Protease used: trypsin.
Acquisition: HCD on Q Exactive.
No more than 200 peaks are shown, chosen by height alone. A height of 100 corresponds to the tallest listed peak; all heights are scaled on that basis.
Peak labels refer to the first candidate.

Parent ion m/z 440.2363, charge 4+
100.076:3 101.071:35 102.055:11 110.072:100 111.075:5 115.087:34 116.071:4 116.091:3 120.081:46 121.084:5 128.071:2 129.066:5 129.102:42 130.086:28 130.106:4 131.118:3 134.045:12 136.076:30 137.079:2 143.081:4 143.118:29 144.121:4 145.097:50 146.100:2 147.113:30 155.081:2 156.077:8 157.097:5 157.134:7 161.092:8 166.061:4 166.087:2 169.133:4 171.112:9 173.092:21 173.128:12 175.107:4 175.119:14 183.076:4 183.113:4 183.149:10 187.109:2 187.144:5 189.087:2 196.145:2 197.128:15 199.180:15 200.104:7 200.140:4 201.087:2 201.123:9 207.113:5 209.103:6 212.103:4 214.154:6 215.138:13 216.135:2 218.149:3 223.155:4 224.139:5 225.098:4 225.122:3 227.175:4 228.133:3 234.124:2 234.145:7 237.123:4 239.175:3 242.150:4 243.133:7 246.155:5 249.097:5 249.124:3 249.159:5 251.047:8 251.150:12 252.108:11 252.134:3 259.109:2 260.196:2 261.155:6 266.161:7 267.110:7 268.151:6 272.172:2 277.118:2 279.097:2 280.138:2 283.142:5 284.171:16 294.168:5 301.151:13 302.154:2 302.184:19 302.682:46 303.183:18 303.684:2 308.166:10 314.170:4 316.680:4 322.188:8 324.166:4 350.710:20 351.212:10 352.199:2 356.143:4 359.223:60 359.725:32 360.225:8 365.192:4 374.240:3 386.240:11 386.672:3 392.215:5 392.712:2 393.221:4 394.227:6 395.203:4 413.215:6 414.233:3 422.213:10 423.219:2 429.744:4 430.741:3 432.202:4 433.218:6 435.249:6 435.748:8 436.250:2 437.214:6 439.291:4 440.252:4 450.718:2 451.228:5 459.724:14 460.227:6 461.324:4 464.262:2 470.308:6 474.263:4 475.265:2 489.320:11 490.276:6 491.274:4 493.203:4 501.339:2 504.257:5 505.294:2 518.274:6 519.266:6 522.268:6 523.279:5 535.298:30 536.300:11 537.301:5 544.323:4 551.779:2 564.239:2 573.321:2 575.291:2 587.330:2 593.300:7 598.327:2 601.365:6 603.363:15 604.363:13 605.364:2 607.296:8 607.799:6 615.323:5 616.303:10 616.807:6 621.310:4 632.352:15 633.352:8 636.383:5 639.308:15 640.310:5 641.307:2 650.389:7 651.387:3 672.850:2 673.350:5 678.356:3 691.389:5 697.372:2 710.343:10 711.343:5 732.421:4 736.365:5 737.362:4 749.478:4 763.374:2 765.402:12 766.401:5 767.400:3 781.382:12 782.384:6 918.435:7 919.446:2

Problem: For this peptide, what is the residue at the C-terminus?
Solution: K = lysine.

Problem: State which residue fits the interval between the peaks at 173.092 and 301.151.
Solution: The residue matching the gap of 128.059 is glutamine (Q), residue mass 128.059.

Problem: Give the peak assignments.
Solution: 147.11 y1 +K | 284.17 y2 +H | 413.22 y3 +E | 207.11 y3^2 | 639.31 y5 +PE | 710.34 y6 +A | 781.38 y7 +A | 918.44 y8 +H | 459.72 y8^2 | 551.78 y10^2 +AL | 616.30 y11^2 +E | 672.85 y12^2 +I | 173.09 b2 +TA | 301.15 b3 +Q | 414.23 b4 +L | 673.35 b13^2 | 129.10 y1-18 | 130.09 y1-17 | 266.16 y2-18 | 395.20 y3-18 | 763.37 y7-18 | 450.72 y8-18^2 | 607.30 y11-18^2 | 155.08 b2-18 | 283.14 b3-18 | 145.10 a2 | 386.24 a4 | 280.14 HAA internal | 314.17 IEA internal | 322.19 ALH internal | 356.14 PEE internal | 393.22 ALHA internal | 451.23 EALH internal | 493.20 PEEH internal | 101.07 Q immonium | 102.06 E immonium | 110.07 H immonium | 111.08 H immonium M+1 | 130.11 y1-18 M+1 | 146.10 a2 M+1 | 302.15 b3 M+1 | 460.23 y8^2 M+1 | 607.80 y11-18^2 M+1 | 616.81 y11^2 M+1 | 640.31 y5 M+1 | 711.34 y6 M+1 | 782.38 y7 M+1 | 919.45 y8 M+1

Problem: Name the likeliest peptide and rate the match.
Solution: TAQLIEALHAAPEEHK
Match probability: 99%

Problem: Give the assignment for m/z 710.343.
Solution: Peak at m/z 710.343, assigned y6: the last 6 residues (APEEHK), charge 1+.

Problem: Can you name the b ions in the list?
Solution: b2, b3, b4 and b13.